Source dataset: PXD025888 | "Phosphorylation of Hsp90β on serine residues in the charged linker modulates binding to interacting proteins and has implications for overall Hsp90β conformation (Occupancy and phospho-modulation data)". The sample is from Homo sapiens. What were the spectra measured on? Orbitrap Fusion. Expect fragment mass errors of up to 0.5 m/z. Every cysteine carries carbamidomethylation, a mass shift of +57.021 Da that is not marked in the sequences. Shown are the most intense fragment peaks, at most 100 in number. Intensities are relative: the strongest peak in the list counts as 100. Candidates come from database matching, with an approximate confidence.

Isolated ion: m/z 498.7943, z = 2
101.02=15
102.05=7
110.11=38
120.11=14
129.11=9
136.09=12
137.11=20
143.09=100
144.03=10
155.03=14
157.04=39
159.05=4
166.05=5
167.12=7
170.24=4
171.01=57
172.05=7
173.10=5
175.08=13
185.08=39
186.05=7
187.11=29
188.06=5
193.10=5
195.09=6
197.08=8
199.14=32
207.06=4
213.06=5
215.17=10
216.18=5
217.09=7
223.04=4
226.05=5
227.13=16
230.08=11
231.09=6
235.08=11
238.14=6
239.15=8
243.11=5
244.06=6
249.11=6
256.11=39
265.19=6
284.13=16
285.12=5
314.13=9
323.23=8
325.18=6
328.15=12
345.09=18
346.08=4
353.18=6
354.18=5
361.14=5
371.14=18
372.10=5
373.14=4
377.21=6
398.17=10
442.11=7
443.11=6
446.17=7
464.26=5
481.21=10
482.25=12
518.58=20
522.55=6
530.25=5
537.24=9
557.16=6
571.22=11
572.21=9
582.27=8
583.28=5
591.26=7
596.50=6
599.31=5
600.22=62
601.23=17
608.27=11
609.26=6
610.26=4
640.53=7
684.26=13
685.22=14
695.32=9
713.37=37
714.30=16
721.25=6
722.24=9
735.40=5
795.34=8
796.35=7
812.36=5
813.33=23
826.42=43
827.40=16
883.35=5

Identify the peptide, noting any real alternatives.
AVLLTQDTK(+8) 0.99

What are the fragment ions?
y1-H2O+	137.11
a2+	143.09
y1+	155.03
b2+	171.01
y2-H2O+	238.14
y2+ or a3+	256.11
b3+	284.13
y3-H2O+	353.18
y3+	371.14
y3+ M+1	372.10
y4-H2O+	481.21
y5-H2O+	582.27
y5+	600.22
y5+ M+1	601.23
b6-H2O+	608.27
y6-H2O+	695.32
y6+	713.37
y6+ M+1	714.30
y7+	826.42
y7+ M+1	827.40

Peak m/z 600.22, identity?
The ion observed at m/z 600.22 is y5+. It represents the last 5 residues (TQDTK), charge 1+.

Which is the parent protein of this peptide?
tRNA (guanine(6)-N(2))-methyltransferase THUMP3 (THUMPD3, Q9BV44), residues 441 to 449.

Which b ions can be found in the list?
b2 and b3.

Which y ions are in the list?
y1, y3, y5, y6 and y7.